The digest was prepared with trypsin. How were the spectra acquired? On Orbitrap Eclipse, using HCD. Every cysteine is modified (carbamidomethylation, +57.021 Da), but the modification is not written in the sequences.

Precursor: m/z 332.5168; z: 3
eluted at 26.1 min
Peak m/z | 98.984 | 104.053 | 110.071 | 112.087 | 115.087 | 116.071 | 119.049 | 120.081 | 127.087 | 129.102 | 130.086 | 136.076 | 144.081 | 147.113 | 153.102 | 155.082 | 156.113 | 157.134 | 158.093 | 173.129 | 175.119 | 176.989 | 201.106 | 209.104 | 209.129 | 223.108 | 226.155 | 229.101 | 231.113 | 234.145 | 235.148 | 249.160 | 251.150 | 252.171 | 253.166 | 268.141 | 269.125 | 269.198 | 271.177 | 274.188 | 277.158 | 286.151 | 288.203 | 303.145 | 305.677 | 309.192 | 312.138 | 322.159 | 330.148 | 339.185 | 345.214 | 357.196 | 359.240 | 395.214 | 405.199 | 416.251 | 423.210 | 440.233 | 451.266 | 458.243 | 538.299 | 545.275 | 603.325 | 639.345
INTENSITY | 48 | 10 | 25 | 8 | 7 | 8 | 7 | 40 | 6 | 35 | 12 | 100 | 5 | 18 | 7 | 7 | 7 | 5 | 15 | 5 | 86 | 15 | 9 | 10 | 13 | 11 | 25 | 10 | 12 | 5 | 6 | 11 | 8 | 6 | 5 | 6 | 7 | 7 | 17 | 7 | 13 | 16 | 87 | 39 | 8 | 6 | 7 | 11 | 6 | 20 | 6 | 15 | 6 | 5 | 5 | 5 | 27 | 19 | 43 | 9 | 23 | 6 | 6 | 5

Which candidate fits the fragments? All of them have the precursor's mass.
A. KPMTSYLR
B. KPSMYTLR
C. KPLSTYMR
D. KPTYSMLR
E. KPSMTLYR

A, which is KPMTSYLR.

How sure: high
Matched peaks: 136.076 -> imm Y, 288.203 -> y2, 175.119 -> y1, 451.266 -> y3, 226.155 -> b2, 538.299 -> y4, 339.185 -> b3-18, 440.233 -> b4-18, 271.177 -> y2-17, 357.196 -> b3, 158.093 -> y1-17, 209.129 -> b2-17, 104.053 -> imm M, 229.101 -> internal PM, 458.243 -> b4, 201.106 -> internal PM-28, 112.087 -> imm R-17, 312.138 -> internal PMT-18, 545.275 -> b5, 330.148 -> internal PMT, 639.345 -> y5